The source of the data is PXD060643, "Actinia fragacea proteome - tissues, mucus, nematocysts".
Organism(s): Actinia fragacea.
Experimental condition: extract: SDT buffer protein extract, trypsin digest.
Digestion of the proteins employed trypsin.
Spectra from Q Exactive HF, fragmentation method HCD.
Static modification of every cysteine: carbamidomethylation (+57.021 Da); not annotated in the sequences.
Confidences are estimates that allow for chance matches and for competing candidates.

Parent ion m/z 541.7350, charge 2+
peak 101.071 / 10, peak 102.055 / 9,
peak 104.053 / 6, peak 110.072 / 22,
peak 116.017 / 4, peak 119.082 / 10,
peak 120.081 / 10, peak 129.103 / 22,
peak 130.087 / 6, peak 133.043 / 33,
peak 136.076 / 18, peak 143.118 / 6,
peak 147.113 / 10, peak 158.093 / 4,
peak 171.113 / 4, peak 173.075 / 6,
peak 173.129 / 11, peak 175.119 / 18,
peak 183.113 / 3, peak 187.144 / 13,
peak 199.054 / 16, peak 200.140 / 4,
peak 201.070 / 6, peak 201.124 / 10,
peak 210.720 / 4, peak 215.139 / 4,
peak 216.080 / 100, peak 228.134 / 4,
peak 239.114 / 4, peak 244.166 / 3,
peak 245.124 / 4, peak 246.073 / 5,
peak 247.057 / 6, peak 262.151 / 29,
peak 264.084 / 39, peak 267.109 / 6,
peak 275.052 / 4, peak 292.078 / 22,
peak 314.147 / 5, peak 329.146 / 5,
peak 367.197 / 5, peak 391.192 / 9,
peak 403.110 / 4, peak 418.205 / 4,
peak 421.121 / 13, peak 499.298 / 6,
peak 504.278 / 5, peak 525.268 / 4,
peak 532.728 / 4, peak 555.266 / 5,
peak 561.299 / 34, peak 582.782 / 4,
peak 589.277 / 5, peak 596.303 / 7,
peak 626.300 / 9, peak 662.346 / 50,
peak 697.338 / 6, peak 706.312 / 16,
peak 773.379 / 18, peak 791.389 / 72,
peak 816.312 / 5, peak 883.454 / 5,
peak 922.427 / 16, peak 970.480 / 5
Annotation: {"y7": 791.389, "y6": 662.346, "a2": 264.084, "y5": 561.299, "a1": 133.043, "y2": 262.151, "b2": 292.078, "y1": 175.119, "y7-18": 773.379, "y8": 922.427, "b3": 421.121, "y3": 391.192, "E immonium": 102.055, "int(GL-28)": 143.118, "M immonium": 104.053, "y4": 504.278, "y1-17": 158.093, "precursor-18^2+": 532.728, "int(GL)": 171.113, "b3-18": 403.110, "y2-17": 245.124}
Assignment: CMETGLESR (confidence 99%)
Modifications: only the fixed ones | Calculated mass: 1081.4532 Da | Cleavages seen: 8 of 8 | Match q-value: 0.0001 | Precursor neutral mass: 1081.455 Da | Termini: one end was not made by the enzyme | Residues the ladder does not order: none